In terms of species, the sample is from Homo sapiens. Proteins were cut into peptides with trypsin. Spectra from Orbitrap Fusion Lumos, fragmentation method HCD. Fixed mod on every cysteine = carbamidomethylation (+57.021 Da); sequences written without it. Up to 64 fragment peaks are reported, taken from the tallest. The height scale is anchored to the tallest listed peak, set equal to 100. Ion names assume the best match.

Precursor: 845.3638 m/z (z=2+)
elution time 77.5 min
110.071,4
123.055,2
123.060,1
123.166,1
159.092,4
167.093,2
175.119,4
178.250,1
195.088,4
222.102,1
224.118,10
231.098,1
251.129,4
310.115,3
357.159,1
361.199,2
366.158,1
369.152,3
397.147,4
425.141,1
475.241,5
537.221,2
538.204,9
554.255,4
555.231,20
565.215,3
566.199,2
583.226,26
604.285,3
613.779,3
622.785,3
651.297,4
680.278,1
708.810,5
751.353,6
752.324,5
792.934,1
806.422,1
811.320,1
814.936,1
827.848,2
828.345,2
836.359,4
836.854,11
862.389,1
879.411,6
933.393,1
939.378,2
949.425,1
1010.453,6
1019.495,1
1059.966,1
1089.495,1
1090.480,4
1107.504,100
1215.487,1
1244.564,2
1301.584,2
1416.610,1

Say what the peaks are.
110.071 -> H immonium, 159.092 -> W immonium, 167.093 -> internal GH-CO, 175.119 -> y1, 195.088 -> internal GH, 310.115 -> internal DGH, 357.159 -> internal PMQ, 361.199 -> y2, 366.158 -> internal HPM, 397.147 -> internal SDGH, 475.241 -> y3, 554.255 -> y8^2, 555.231 -> a5, 565.215 -> b5-H2O, 583.226 -> b5, 604.285 -> y4, 613.779 -> y9-H2O^2, 622.785 -> y9^2, 651.297 -> y10^2, 680.278 -> b6, 708.810 -> y11^2, 751.353 -> y5, 752.324 -> y12^2, 811.320 -> b7, 836.359 -> parent-H2O^2, 836.854 -> parent-NH3^2, 862.389 -> y6-NH3, 879.411 -> y6, 939.378 -> b8, 1010.453 -> y7, 1089.495 -> y8-H2O, 1090.480 -> y8-NH3, 1107.504 -> y8, 1215.487 -> b10, 1244.564 -> y9, 1301.584 -> y10, 1416.610 -> y11

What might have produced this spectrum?
WSDGHPMQFENWR 99%

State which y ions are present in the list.
y1, y2, y3, y4, y5, y6, y7, y8, y9, y10, y11 and y12.

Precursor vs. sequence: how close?
The calculated m/z comes out at 845.3650, for an error of -1.4 ppm.